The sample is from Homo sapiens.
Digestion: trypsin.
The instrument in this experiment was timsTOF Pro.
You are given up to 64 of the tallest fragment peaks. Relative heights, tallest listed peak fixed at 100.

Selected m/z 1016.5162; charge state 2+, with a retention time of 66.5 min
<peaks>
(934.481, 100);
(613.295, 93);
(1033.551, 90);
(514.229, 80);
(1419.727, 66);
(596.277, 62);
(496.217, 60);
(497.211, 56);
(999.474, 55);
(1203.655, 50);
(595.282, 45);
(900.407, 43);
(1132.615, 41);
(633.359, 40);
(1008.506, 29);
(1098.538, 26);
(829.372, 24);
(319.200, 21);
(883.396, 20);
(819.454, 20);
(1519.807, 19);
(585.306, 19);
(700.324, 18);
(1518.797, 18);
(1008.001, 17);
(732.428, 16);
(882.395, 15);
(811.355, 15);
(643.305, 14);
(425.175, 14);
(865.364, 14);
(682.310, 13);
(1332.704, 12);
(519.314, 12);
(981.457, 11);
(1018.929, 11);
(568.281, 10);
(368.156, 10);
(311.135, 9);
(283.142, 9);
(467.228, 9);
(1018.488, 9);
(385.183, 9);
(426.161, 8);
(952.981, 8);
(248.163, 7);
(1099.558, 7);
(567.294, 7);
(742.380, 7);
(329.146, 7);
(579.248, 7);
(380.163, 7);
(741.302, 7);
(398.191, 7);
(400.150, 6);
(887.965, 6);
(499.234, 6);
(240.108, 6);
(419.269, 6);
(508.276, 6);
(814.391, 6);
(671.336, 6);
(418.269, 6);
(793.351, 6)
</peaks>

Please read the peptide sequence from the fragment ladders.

The neutral mass is 2031.018 Da for the 2+ precursor at m/z 1016.5162.

y series, C-terminal end first, starting from the mass of water plus a proton (19.018):
y2 248.163: +229.145 = a gap (could be K + T, in either order)
y3 319.200: +71.037 = A
y4 418.269: +99.069 = V
y5 519.314: +101.045 = T
y6 633.359: +114.045 = N
y7 732.428: +99.069 = V
y8 819.454: +87.026 = S
y9 934.481: +115.027 = a gap consistent with D
y10 1033.551: +99.070 = V
y11 1132.615: +99.064 = V
y12 1203.655: +71.040 = A
y13 1332.704: +129.049 = E
y14 1419.727: +87.023 = S
y15 1518.797: +99.070 = V
Delta mass, final y ion to intact peptide (MH+): 513.23 = a gap, left open

The b ladder begins at 1.007 (a proton) and is read from the N-terminus:
b? 329.146: +328.139 = a gap, left open
b? 514.229: +185.083 = a gap (could be A + N, or G + Q, in either order)
b? 613.295: +99.066 = V
b? 700.324: +87.029 = S
b? 829.372: +129.048 = E
b? 900.407: +71.035 = A
b? 999.474: +99.067 = V
b? 1098.538: +99.064 = V

These steps get as far as (328.139 Da)(185.083 Da)VSEAVV(115.027 Da)SVNTVA(229.145 Da), leaving the gaps open.

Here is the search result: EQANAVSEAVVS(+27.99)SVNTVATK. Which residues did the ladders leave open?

328.139 Da is EQA, whose residues add up to 328.138.
185.083 Da is NA, whose residues add up to 185.080.
115.027 Da is S(+27.99), whose residues add up to 115.027.
229.145 Da is TK, whose residues add up to 229.143.
The peptide's calculated mass is 2031.012 Da.

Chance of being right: 0.85
What each peak is:
248.163: y2
319.200: y3
418.269: y4
519.314: y5
633.359: y6
732.428: y7
819.454: y8
934.481: y9
1033.551: y10
1132.615: y11
1203.655: y12
1332.704: y13
1419.727: y14
1518.797: y15
887.965: y18^2
329.146: b3
514.229: b5
613.295: b6
700.324: b7
829.372: b8
900.407: b9
999.474: b10
1098.538: b11
508.276: y10-H2O^2
311.135: b3-H2O
425.175: b4-H2O
426.161: b4-NH3
496.217: b5-H2O
595.282: b6-H2O
596.277: b6-NH3
682.310: b7-H2O
811.355: b8-H2O
882.395: b9-H2O
883.396: b9-NH3
981.457: b10-H2O
1008.001: prec-NH3^2
385.183: internal QANA
1008.506: prec-NH3^2 isotope
1519.807: y15 isotope